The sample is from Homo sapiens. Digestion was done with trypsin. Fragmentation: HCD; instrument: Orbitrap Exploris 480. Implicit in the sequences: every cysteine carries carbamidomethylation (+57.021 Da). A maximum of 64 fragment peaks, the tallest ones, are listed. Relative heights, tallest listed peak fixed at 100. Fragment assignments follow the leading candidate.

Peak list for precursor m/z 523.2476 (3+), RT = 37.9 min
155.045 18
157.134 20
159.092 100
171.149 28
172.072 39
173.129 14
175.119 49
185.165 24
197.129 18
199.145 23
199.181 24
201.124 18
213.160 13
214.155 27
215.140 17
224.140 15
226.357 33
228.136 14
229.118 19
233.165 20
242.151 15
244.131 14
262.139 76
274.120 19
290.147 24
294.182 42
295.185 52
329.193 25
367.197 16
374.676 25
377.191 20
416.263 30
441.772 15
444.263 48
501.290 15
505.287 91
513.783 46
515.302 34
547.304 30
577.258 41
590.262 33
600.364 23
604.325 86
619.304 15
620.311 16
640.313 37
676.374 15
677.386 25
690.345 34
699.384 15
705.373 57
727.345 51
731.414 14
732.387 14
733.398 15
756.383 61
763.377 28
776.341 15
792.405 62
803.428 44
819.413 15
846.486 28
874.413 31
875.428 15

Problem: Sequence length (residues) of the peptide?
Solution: 13 residues in total.

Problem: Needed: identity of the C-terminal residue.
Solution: Arginine (R)

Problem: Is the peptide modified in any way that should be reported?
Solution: Nope.

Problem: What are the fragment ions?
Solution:
| m/z | ion |
|---|---|
| 175.119 | y1 +R |
| 416.263 | y3 +QL |
| 547.304 | y4 +M |
| 604.325 | y5 +G |
| 705.373 | y6 +T |
| 792.405 | y7 +S |
| 244.131 | b2 +KD |
| 590.262 | b5 +VCS |
| 776.341 | b6 +W |
| 159.092 | immonium W |

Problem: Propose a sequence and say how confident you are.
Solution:
1. KDVCSWSTGMQLR (good)

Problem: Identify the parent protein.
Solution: Unconventional myosin-Vb (MYO5B, Q9ULV0), residues 1701 to 1713.

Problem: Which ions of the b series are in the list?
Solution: b2, b5 and b6.